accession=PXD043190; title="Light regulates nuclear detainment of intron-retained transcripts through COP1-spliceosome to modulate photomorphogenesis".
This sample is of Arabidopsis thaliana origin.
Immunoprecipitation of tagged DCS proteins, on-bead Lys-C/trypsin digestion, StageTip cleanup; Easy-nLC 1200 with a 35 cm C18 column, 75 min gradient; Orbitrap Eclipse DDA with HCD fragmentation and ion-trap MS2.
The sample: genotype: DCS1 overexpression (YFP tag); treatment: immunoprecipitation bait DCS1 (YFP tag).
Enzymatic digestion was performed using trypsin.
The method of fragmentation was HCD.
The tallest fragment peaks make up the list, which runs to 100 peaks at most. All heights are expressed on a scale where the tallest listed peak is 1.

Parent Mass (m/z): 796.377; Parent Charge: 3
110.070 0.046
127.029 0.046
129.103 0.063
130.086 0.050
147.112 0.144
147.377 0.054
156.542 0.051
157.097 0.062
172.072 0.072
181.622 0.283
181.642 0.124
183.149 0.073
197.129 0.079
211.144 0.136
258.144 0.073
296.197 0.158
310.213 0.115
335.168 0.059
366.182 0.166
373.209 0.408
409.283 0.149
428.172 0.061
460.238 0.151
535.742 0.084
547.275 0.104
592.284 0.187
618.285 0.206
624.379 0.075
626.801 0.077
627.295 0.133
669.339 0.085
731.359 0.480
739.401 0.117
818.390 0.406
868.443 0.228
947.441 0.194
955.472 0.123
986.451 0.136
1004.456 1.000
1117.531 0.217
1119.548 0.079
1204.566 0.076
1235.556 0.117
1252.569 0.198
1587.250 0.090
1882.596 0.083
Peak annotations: y1 147.112, y3 373.209, y4 460.238, y5 547.275, y7 731.359, y7++ 366.182, y8 818.390, y9 947.441, y10 1004.456, y11 1117.531, y12 1204.566, b2 211.144, b3 310.213, b4 409.283, b6 624.379, b7 739.401, b8 868.443, b9 955.472, y1-H2O 129.103, y1-NH3 130.086, y2-H2O 258.144, y10-H2O 986.451, b13-H2O 1252.569, a2 183.149, int. GN 172.072, int. PV 197.129, int. PVV 296.197
Possible peptides:
- IPVVSQDESGNGSLGESPSSSPEK (confidence 99%)
Calculated mass: 2386.1136 Da
Backbone bonds with an ion: 17 of 23
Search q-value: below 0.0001
Measured neutral mass: 2386.109 Da